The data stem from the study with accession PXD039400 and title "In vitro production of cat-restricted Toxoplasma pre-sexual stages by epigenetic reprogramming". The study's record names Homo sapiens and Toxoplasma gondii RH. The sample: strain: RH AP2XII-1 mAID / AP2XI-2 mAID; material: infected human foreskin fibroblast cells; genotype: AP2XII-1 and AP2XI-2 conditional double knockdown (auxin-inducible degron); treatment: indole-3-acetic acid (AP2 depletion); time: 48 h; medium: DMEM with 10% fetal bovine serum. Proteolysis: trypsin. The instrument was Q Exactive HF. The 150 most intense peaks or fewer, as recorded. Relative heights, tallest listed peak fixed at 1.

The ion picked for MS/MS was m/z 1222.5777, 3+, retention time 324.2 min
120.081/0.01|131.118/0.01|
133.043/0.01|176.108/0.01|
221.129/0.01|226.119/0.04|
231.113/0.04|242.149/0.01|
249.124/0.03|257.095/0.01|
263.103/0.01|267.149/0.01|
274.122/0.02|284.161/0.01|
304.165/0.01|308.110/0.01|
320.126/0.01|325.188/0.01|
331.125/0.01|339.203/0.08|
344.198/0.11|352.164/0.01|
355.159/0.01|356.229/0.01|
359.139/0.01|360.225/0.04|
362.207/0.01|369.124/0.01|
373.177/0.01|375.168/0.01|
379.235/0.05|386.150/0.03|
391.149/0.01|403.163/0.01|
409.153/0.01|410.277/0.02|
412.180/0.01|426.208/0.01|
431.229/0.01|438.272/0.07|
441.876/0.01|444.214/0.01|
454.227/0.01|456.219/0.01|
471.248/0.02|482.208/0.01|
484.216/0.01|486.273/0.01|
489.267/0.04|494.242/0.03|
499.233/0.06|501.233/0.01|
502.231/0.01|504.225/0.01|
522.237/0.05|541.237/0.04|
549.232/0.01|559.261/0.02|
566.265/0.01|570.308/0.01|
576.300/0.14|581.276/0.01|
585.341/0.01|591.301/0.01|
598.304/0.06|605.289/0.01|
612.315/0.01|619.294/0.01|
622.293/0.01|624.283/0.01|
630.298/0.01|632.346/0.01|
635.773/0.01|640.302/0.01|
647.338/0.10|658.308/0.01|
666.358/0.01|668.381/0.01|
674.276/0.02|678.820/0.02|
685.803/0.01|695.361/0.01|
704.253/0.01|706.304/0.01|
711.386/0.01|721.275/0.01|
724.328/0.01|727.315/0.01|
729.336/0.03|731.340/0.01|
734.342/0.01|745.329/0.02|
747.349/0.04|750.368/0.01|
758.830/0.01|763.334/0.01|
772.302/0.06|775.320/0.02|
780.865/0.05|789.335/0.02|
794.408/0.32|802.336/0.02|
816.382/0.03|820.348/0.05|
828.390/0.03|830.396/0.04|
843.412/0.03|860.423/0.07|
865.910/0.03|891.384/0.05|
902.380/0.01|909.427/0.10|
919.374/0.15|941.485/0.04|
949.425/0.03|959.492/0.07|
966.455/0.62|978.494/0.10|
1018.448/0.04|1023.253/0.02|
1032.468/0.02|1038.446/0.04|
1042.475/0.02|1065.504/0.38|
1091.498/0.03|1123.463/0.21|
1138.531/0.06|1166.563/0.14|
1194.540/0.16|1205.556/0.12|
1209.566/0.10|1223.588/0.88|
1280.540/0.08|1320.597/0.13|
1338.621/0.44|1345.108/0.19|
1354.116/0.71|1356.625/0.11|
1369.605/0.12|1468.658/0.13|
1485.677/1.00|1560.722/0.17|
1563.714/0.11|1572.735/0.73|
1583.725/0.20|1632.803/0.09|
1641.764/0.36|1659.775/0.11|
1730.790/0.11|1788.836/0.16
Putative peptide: FTLC(cam)PQLVPGRDDC(cam)AFFGVFDGTVGDFASENVK
Estimated probability: 99%
Elemental formula: C164H241N41O51S2
Calculated monoisotopic mass: 3664.6967 Da
Bond coverage: 23 of 32
Protein: Serine-threonine phosophatase 2C (BN1205_023920, A0A0F7UXX2)
Residues: 47-79
Taxon: Toxoplasma gondii
Assigned peaks:
- y3, 360.225
- y4, 489.267
- y5, 576.300
- y6, 647.338
- y7, 794.408
- y8, 909.427
- y9, 966.455
- y10, 1065.504
- y11, 1166.563
- y13, 1338.621
- y14, 1485.677
- y16, 1641.764
- y17, 1788.836
- y25++, 1354.116
- y29++, 1572.735
- b2, 249.124
- b3, 362.207
- b4, 522.237
- b5, 619.294
- b6, 747.349
- b7, 860.423
- b8, 959.492
- b13++, 750.368
- b14, 1659.775
- b14++, 830.396
- b15, 1730.790
- b15++, 865.910
- y4-H2O, 471.248
- y5-NH3, 559.261
- y6-NH3, 630.298
- y9-NH3, 949.425
- y12-H2O, 1205.556
- y13-H2O, 1320.597
- y14-NH3, 1468.658
- y14-H2O++, 734.342
- y25-H2O++, 1345.108
- y29-H2O++, 1563.714
- b2-H2O, 231.113
- b3-H2O, 344.198
- b4-H2O, 504.225
- b6-H2O, 729.336
- b7-NH3, 843.412
- b8-H2O, 941.485
- b18-H2O++, 1032.468
- a2, 221.129
- a4, 494.242
- internal PQ, 226.119
- internal QL, 242.149
- internal FD, 263.103
- internal LC(cam), 274.122
- internal FGV, 304.165
- internal FDG, 320.126
- internal SEN, 331.125
- internal PQL, 339.203
- internal FFG, 352.164
- internal TLC(cam), 375.168
- internal C(cam)PQ, 386.150
- internal PGRD, 426.208
- internal PQLV, 438.272
- internal LC(cam)PQ, 499.233
- internal PGRDD, 541.237
- Imm-F, 120.081
- Imm-C(cam), 133.043